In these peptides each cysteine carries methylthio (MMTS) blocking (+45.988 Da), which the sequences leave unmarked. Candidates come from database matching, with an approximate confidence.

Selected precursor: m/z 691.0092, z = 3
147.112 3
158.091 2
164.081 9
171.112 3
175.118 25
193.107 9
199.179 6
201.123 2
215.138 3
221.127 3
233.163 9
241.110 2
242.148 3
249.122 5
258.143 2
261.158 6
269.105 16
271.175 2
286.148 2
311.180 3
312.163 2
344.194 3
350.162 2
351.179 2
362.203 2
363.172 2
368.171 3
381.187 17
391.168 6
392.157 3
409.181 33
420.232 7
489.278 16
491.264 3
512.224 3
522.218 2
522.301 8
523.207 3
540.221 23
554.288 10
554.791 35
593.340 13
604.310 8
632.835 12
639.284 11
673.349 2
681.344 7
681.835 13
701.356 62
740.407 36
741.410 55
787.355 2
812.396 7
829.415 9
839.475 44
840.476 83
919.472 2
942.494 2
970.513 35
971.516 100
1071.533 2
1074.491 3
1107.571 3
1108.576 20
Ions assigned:
mz,ion
701.36,y_6
175.12,y_1
489.28,y_4
829.42,y_7
233.16,a_2
604.31,y_5
812.40,y_7-17
261.16,b_2
491.26,b_4-18
344.19,b_3-18
1071.53,y_9
942.49,y_8
158.09,y_1-17
351.18,y_6(2+)
286.15,y_2-17
362.20,b_3
Assignment: LFTFFTNEELQPDSVQR, probability 99%
PTMs: none | Theoretical neutral mass: 2070.0058 Da | Mass error: -0.0 ppm | Matched intensity: 20% | Source protein: Metal resistance protein YCF1 (YCF1, P39109) | Measured neutral mass: 2070.006 Da

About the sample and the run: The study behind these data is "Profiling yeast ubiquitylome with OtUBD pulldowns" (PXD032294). The sample analysed here came from Saccharomyces cerevisiae. Experimental condition: material: whole cell lysate, affinity pulldown eluate; medium: YPD; time: mid-exponential phase. Digestion was done with trypsin. The mass spectrometer used for acquisition was Q Exactive.